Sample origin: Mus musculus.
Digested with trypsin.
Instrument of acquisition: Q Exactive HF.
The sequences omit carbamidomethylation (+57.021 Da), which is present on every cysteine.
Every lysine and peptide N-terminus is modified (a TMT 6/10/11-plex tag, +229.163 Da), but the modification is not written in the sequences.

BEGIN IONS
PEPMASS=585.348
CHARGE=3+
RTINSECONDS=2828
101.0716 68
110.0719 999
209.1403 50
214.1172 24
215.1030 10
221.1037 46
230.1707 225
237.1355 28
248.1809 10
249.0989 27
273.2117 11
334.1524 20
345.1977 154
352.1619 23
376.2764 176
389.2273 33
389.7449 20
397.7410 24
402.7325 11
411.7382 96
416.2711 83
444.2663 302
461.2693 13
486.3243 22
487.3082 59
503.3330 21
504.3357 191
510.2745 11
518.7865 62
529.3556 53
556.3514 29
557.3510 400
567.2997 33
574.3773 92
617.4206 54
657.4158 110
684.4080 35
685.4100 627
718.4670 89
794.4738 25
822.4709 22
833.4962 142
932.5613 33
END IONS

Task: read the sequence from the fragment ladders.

Precursor record: m/z 585.348 | charge 3+ | neutral mass 1753.022 Da.

y ions, from the C-terminus, starting at water plus a proton (19.018):
y1 376.2764: +357.2586 = K(+229.16)
y2 504.3357: +128.0593 = Q
y3 617.4206: +113.0849 = L/I
y4 718.4670: +101.0464 = T
y5 833.4962: +115.0292 = D
y6 932.5613: +99.0651 = V
From the final y ion to the full peptide (MH+): 821.47 = a gap of unknown composition

b ions, from the N-terminus, starting at a proton (1.007):
b1 345.1977: +344.1904 = D with the terminal +229.16
b2 444.2663: +99.0686 = V
b3 557.3510: +113.0847 = L/I
b4 685.4100: +128.0590 = Q
b5 822.4709: +137.0609 = H

The peptide comes out as DVLQHVDTIQK, calculated mass 1753.014 Da. These steps cannot tell L from I.

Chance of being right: 0.99
Peak annotations:
| m/z | ion |
|---|---|
| 376.28 | y1 |
| 504.34 | y2 |
| 617.42 | y3 |
| 718.47 | y4 |
| 833.50 | y5 |
| 932.56 | y6 |
| 345.20 | b1 |
| 444.27 | b2 |
| 557.35 | b3 |
| 685.41 | b4 |
| 822.47 | b5 |
| 411.74 | b5^2 |
| 461.27 | b6^2 |
| 518.79 | b7^2 |
| 486.32 | y2-H2O |
| 487.31 | y2-NH3 |
| 402.73 | b5-H2O^2 |
| 510.27 | b7-NH3^2 |
| 416.27 | a2 |
| 529.36 | a3 |
| 657.42 | a4 |
| 794.47 | a5 |
| 209.14 | HV-CO internal |
| 215.10 | VD internal |
| 237.14 | HV internal |
| 352.16 | HVD internal |
| 101.07 | imm(Q) |
| 110.07 | imm(H) |
| 230.17 | whole tag |